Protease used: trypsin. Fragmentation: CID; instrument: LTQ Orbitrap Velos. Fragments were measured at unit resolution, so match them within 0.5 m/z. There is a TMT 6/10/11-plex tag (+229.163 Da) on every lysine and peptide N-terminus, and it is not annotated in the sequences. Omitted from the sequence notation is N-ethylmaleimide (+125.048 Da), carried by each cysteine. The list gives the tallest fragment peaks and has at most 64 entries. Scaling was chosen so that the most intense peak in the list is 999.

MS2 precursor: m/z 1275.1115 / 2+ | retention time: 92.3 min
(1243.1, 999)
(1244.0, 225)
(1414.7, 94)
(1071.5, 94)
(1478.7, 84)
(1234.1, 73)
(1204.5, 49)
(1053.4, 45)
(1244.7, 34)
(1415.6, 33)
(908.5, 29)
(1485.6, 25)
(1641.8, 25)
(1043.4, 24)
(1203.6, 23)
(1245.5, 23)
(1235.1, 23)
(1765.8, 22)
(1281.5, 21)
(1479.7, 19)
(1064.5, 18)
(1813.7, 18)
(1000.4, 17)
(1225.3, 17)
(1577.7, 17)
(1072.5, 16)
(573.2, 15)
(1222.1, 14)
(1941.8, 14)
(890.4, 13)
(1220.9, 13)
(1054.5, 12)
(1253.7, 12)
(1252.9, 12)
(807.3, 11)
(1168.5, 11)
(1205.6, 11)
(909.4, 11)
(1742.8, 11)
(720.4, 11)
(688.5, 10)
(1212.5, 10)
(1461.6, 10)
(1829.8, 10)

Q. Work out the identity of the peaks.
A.
1478.7  y13
1641.8  y14 +Y
573.2  b2 +DC
807.3  b4 +FS
908.5  b5 +T
1071.5  b6 +Y
1168.5  b7 +P
1281.5  b8 +L
1485.6  b10 +GF
1053.4  b6-H2O
1043.4  a6
909.4  b5 iso1
1054.5  b6-H2O iso1
1072.5  b6 iso1
1479.7  y13 iso1

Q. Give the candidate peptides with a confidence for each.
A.
1. DCFSTYPLGFSQLQASQM[+15.9949]R: 99%